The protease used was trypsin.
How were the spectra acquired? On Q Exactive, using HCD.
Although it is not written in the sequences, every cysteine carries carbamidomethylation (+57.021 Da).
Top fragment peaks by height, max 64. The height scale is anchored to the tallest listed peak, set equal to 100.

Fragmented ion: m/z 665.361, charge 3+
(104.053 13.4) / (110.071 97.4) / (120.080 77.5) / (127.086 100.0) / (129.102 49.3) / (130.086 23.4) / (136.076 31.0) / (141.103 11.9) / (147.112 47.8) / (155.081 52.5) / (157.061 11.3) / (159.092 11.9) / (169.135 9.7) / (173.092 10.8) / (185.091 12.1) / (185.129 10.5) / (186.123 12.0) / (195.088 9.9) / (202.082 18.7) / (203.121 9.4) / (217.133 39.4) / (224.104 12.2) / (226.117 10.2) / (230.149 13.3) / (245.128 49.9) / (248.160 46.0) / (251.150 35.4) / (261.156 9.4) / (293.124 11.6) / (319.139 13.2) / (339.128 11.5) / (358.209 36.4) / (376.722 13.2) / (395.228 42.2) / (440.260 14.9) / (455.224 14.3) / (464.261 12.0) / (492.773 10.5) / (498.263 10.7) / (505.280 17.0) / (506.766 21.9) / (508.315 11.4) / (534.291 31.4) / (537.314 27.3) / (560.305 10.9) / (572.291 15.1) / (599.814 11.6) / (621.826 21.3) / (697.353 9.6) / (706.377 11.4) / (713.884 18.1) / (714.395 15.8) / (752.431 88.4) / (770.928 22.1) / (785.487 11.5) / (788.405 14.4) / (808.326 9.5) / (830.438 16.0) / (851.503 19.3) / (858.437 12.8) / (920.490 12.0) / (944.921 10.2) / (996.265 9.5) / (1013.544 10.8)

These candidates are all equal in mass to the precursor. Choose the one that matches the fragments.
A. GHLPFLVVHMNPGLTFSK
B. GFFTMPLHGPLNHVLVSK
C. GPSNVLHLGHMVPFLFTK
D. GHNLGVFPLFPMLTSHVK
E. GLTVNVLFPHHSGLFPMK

Which one? C, GPSNVLHLGHMVPFLFTK.

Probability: 0.99
Ions assigned: 104.053 = immonium M, 110.071 = immonium H, 120.080 = immonium F, 127.086 = a2, 129.102 = y1-H2O, 130.086 = y1-NH3, 147.112 = y1, 155.081 = b2, 185.091 = int(PS), 195.088 = int(GH), 202.082 = int(SN), 217.133 = int(PF-CO), 224.104 = b3-H2O, 230.149 = y2-H2O, 245.128 = int(PF), 248.160 = y2, 251.150 = int(LH), 339.128 = b4-NH3, 358.209 = int(PFL), 376.722 = y6++, 395.228 = y3, 455.224 = b5, 464.261 = int(NVLH), 498.263 = b10-NH3++, 505.280 = int(PFLF), 506.766 = b10++, 508.315 = y4, 560.305 = y9++, 572.291 = b11++, 621.826 = b12++, 713.884 = y12++, 752.431 = y6, 851.503 = y7, 858.437 = b9-NH3, 920.490 = y16++